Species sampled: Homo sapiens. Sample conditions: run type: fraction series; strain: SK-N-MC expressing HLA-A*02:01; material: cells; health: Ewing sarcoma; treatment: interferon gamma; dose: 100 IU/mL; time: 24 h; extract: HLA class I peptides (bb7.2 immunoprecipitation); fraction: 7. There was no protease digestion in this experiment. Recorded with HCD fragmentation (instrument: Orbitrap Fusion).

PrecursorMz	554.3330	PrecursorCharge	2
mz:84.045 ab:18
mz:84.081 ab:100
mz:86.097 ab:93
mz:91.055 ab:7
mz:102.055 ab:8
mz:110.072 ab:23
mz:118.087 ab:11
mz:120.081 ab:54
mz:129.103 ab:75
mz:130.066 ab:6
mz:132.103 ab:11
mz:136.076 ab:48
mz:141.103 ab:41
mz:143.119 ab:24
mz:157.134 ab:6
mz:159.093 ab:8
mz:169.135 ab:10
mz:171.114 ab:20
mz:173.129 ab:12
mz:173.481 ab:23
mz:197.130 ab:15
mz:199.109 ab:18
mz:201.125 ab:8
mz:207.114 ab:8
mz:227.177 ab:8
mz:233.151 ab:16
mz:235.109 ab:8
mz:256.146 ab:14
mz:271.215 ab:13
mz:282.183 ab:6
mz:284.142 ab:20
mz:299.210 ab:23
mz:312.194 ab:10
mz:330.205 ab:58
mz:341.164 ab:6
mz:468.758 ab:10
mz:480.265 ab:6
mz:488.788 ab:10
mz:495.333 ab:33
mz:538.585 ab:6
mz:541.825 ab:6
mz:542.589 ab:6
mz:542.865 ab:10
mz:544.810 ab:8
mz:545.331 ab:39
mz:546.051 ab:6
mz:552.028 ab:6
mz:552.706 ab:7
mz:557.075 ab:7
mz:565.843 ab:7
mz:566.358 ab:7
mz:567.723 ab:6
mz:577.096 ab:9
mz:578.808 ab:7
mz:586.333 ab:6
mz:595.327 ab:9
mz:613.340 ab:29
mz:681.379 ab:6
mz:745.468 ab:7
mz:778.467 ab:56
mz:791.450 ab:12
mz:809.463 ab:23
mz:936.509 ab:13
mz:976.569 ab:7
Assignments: y1 at 132.103; y2 at 233.151; y3 at 330.205; y5 at 613.340; y7 at 809.463; b3 at 299.210; b5 at 495.333; b7 at 778.467; b9 at 976.569; b9(2+) at 488.788; y3-H2O at 312.194; y5-H2O at 595.327; y7-H2O at 791.450; b3-NH3 at 282.183; a3 at 271.215; precursor-H2O(2+) at 545.331; PVPW internal at 480.265; K-NH3 immonium at 84.081; L/I immonium at 86.097; W immonium at 159.093
Peptide: GKLPVPWPTL - 0.98
Mods: none | Calculated mass: 1106.6488 Da | Precursor error: +2.4 ppm | Intensity explained: 47% | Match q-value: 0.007 | Observed mass: 1106.651 Da | Residues the ladder does not order: G1-L3, P4-V5, P6-W7